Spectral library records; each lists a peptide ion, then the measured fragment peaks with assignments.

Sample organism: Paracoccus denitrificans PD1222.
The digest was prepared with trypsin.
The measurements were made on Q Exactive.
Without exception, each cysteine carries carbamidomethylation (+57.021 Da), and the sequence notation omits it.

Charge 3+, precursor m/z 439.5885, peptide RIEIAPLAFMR
97.153	6	?
99.056	3	?
104.053	4	imm. M
112.087	5	imm. R-NH3
116.071	3	?
120.081	19	imm. F
129.103	5	?
136.076	4	?
157.133	3	?
158.092	3	y1-NH3
174.070	4	?
175.119	25	y1
183.149	31	PL-CO internal
187.086	3	?
191.117	3	b3-H2O++
195.698	4	?
211.144	13	PL internal
282.181	6	IAP internal
289.134	14	y2-NH3
306.160	6	y2
367.705	6	y6++
368.205	11	?
371.241	3	a3
399.235	53	b3
453.228	30	y3
484.325	13	a4
512.320	63	b4
524.266	78	y4
555.364	29	a5
583.357	100	b5
637.350	42	y5
734.404	43	y6
793.489	6	b7
Confidence: 0.99